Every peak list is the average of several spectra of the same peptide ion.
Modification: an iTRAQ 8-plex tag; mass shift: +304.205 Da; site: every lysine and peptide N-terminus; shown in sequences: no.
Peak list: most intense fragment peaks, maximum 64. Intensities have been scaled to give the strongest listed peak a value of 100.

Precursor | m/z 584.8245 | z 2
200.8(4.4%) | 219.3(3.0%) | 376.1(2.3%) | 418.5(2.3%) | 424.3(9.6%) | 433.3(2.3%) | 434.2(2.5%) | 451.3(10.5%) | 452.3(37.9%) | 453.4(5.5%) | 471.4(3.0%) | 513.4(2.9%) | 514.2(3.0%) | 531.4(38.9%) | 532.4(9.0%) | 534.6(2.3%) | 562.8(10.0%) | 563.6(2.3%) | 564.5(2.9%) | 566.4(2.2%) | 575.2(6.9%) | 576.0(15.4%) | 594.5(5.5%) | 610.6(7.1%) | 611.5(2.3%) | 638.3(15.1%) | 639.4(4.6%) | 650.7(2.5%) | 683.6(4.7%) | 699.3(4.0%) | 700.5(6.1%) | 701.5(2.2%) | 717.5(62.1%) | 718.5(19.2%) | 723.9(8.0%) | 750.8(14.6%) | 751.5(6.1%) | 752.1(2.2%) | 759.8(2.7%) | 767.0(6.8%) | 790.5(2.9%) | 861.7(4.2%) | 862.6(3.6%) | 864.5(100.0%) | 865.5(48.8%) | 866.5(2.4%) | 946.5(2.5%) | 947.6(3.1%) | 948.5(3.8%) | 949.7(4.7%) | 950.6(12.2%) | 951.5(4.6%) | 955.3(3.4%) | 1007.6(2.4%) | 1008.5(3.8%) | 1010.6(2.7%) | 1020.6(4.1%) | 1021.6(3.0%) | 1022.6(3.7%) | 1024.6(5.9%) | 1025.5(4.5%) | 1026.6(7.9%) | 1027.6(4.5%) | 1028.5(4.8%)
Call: FWPTTGR [85%]
Modified residues: only the fixed ones
Theoretical neutral mass: 1167.6343 Da
Bonds covered: 3 of 6
Order not shown by the fragments: T4-R7
Peak assignments:
ion	m/z
y4	434.2
y5	531.4
y6	717.5
b1	452.3
b2	638.3
y5-H2O	513.4
y6-H2O	699.3
y6-NH3	700.5
a1	424.3
a2	610.6
precursor-H2O^2	576.0
b1 isotope	453.4
y5 isotope	532.4
b2 isotope	639.4
y6-NH3 isotope	701.5
y6 isotope	718.5

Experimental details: Source organism: Arabidopsis thaliana. Note that fragmentation was by CID. Low-resolution MS/MS; allow 0.5 m/z on fragment masses.